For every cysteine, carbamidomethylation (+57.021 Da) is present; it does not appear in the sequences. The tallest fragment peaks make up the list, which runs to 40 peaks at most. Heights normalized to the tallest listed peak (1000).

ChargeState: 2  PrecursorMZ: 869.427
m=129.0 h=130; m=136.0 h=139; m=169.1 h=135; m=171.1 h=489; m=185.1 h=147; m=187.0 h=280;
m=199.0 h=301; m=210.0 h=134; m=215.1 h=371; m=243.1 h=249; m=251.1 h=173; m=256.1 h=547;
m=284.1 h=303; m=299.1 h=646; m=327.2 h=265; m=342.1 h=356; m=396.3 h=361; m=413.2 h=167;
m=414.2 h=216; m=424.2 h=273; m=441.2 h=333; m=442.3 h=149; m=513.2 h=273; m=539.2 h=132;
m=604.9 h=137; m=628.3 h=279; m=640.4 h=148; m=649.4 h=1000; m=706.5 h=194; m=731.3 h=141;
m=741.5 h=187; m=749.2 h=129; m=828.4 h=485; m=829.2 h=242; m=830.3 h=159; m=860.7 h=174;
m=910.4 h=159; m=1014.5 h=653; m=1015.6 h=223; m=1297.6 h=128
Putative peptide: VVGANPGEWSIDVDNR[Label:13C(6)15N(4)] - confident
Mods: a heavy SILAC label on R16
Elemental formula: C68[13C]6H114N18[15N]4O26
Matched intensity: 68%
Bond coverage: 12 of 15
Protein: Inositol monophosphatase 1 (INM1, P38710)
Organism: Saccharomyces cerevisiae
Peak labels: 171.1: a2+, 185.1: y1+, 199.0: b2+, 256.1: b3+, 299.1: y2+, 327.2: b4+, 413.2: a5+, 414.2: y3+, 424.2: b5-NH3+, 441.2: b5+, 513.2: y4+, 628.3: y5+, 640.4: y11-H2O++, 649.4: y11++, 706.5: y12++, 741.5: y6+, 828.4: y7+, 829.2: y7+ M+1, 860.7: precursor-H2O++, 910.4: b9+, 1014.5: y8+, 1015.6: y8+ M+1, 1297.6: y11+

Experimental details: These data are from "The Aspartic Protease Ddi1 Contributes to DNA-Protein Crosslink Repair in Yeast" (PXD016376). Species: Saccharomyces cerevisiae. The sample: material: chromatin fraction. enzyme=trypsin. MS/MS on Orbitrap Fusion, fragmentation by HCD. Expect fragment mass errors of up to 0.5 m/z.